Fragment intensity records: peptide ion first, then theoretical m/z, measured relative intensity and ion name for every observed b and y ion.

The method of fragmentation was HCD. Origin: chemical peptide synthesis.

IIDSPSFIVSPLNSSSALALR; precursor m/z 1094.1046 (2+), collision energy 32
175.119(9) <y1>
227.175(11) <b2>
288.203(5) <y2>
342.202(13) <b3>
359.240(7) <y3>
429.234(8) <b4>
526.287(4) <b5>
608.338(3) <y12²⁺>
630.393(3) <y6>
717.425(5) <y7>
760.388(14) <b7>
804.457(9) <y8>
873.472(5) <b8>
879.991(4) <y17²⁺>
918.500(10) <y9>
972.540(5) <b9>
1128.637(81) <y11>
1215.669(100) <y12>
1314.738(89) <y13>
1427.822(38) <y14>
1574.890(16) <y15>
1661.922(7) <y16>
1758.975(16) <y17>
1961.034(3) <y19>

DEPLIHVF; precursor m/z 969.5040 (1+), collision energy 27
265.155(5) <y2>
342.130(7) <b3>
402.214(88) <y3>
455.214(36) <b4>
515.298(17) <y4>
568.298(24) <b5>
705.357(100) <b6>
725.434(45) <y6>
804.425(81) <b7>
854.477(5) <y7>

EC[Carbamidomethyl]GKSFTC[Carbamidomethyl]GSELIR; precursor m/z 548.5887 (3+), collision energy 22
175.119(11) <y1>
201.147(1) <y3²⁺>
265.668(2) <y4²⁺>
288.203(13) <y2>
290.081(10) <b2>
309.184(10) <y5²⁺>
337.695(9) <y6²⁺>
355.152(1) <b6²⁺>
401.287(29) <y3>
405.676(4) <b7²⁺>
417.711(51) <y7²⁺>
468.234(23) <y8²⁺>
485.691(4) <b8²⁺>
514.202(2) <b9²⁺>
530.330(34) <y4>
541.769(3) <y9²⁺>
557.718(1) <b10²⁺>
562.229(1) <b5>
585.285(5) <y10²⁺>
617.362(33) <y5>
622.240(2) <b11²⁺>
649.332(5) <y11²⁺>
674.383(100) <y6>
677.843(88) <y12²⁺>
709.297(2) <b6>
757.858(8) <y13²⁺>
810.345(3) <b7>
834.414(36) <y7>
935.461(3) <y8>
1027.397(1) <b9>
1169.562(1) <y10>

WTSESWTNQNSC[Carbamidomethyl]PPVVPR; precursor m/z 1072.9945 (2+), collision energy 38
175.119(22) <y1>
272.172(73) <y2>
288.134(10) <b2>
371.240(31) <y3>
375.166(2) <b3>
567.361(21) <y5>
591.241(4) <b5>
664.414(100) <y6>
824.445(16) <y7>
911.477(22) <y8>
1025.520(30) <y9>
1153.578(17) <y10>
1267.621(24) <y11>
1368.669(29) <y12>
1554.748(10) <y13>
1641.780(3) <y14>

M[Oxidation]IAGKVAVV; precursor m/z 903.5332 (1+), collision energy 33
261.127(77) <b2>
332.164(100) <b3>
389.185(22) <b4>
515.355(11) <y5>
517.280(37) <b5>
572.377(14) <y6>
616.349(83) <b6>
643.414(16) <y7>
687.386(61) <b7>
786.454(31) <b8>

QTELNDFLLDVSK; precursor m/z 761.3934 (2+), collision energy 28
147.113(15) <y1>
230.114(40) <b2>
234.145(71) <y2>
333.213(37) <y3>
359.156(21) <b3>
448.240(71) <y4>
472.240(10) <b4>
525.777(1) <y9²⁺>
561.324(61) <y5>
582.319(5) <y10²⁺>
586.283(7) <b5>
646.840(2) <y11²⁺>
674.408(50) <y6>
701.310(4) <b6>
821.477(53) <y7>
848.378(2) <b7>
936.504(59) <y8>
961.463(3) <b8>
1050.547(100) <y9>
1074.547(2) <b9>
1163.631(41) <y10>
1189.573(3) <b10>
1288.642(1) <b11>
1292.673(45) <y11>
1375.674(3) <b12>
1393.721(10) <y12>

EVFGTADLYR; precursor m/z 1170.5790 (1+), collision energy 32
175.119(34) <y1>
229.118(5) <b2>
338.182(10) <y2>
376.187(3) <b3>
433.208(2) <b4>
451.266(100) <y3>
534.256(3) <b5>
566.293(7) <y4>
605.293(5) <b6>
637.330(5) <y5>
720.320(12) <b7>
738.378(2) <y6>
795.400(6) <y7>
833.404(6) <b8>
942.468(4) <y8>
1041.536(19) <y9>

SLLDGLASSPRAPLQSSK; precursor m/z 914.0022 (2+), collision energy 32
147.113(23) <y1>
201.123(53) <b2>
234.145(23) <y2>
314.207(8) <b3>
321.177(30) <y3>
449.235(13) <y4>
486.256(15) <b5>
599.340(14) <b6>
614.836(14) <y12²⁺>
659.372(20) <y6>
699.889(90) <y14²⁺>
757.402(30) <y15²⁺>
757.409(30) <b8>
813.944(45) <y16²⁺>
983.563(39) <y9>
1070.595(38) <y10>
1157.627(78) <y11>
1168.632(14) <b12>
1228.664(100) <y12>
1341.749(9) <y13>
1378.769(10) <b14>
1398.770(35) <y14>
1506.828(13) <b15>
1513.797(35) <y15>
1593.859(11) <b16>
1626.881(10) <y16>

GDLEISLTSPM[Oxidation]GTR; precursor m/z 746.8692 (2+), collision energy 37
173.056(11) <b2>
175.119(18) <y1>
286.140(100) <b3>
333.188(9) <y3>
415.182(59) <b4>
483.240(14) <y9²⁺>
528.266(7) <b5>
577.276(28) <y5>
615.298(6) <b6>
664.308(23) <y6>
765.356(39) <y7>
878.440(18) <y8>
965.472(57) <y9>
1078.556(19) <y10>
1207.599(4) <y11>

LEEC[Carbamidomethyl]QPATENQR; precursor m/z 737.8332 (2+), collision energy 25
175.119(2) <y1>
243.134(13) <b2>
303.178(2) <y2>
372.177(8) <b3>
408.204(2) <y7²⁺>
417.220(7) <y3>
472.233(1) <y8²⁺>
532.207(7) <b4>
546.263(8) <y4>
552.249(5) <y9²⁺>
616.770(8) <y10²⁺>
647.311(11) <y5>
660.266(20) <b5>
681.291(2) <y11²⁺>
718.348(5) <y6>
757.319(1) <b6>
815.401(100) <y7>
828.356(3) <b7>
929.403(2) <b8>
943.459(13) <y8>
1058.446(1) <b9>
1103.490(8) <y9>
1172.489(1) <b10>
1232.532(7) <y10>
1300.547(1) <b11>
1361.575(1) <y11>

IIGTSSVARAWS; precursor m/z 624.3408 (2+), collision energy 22
106.050(1) <y1>
227.175(36) <b2>
284.197(7) <b3>
292.129(7) <y2>
363.166(2) <y3>
385.245(9) <b4>
432.222(1) <y8²⁺>
472.277(3) <b5>
478.780(4) <b10²⁺>
511.257(4) <y10²⁺>
519.267(7) <y4>
559.309(2) <b6>
567.799(9) <y11²⁺>
571.819(32) <b11²⁺>
590.305(18) <y5>
658.377(4) <b7>
689.373(7) <y6>
729.414(2) <b8>
776.405(14) <y7>
863.437(26) <y8>
885.515(6) <b9>
956.552(19) <b10>
964.485(8) <y9>
1021.506(100) <y10>
1134.590(4) <y11>
1142.632(1) <b11>

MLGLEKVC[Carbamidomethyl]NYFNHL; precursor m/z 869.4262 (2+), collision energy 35
245.132(54) <b2>
269.161(73) <y2>
302.153(100) <b3>
383.204(25) <y3>
415.237(8) <b4>
530.272(11) <y4>
544.280(5) <b5>
597.790(3) <y9²⁺>
672.375(3) <b6>
693.336(7) <y5>
718.853(2) <y11²⁺>
771.443(12) <b7>
807.378(6) <y6>
931.474(2) <b8>
967.409(16) <y7>
1045.517(5) <b9>
1066.477(13) <y8>
1194.572(8) <y9>
1208.580(5) <b10>
1323.615(6) <y10>
1493.721(2) <y12>